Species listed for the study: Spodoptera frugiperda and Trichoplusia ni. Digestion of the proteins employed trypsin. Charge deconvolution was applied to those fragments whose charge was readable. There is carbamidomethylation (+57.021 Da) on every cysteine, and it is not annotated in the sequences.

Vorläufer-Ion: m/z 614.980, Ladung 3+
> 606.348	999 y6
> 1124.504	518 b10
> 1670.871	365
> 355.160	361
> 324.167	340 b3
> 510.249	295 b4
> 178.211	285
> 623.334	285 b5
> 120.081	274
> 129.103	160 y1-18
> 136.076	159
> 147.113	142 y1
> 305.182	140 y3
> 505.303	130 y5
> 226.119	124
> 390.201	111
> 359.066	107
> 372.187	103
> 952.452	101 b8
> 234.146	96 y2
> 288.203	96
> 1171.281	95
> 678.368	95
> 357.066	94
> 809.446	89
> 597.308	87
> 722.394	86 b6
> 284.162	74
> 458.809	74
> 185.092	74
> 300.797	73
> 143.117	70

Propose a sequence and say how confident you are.
1. SVHWIVDDDGITTVASK | 0.99

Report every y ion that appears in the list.
y1, y2, y3, y5 and y6.

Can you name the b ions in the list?
b3, b4, b5, b6, b8 and b10.

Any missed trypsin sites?
None were missed.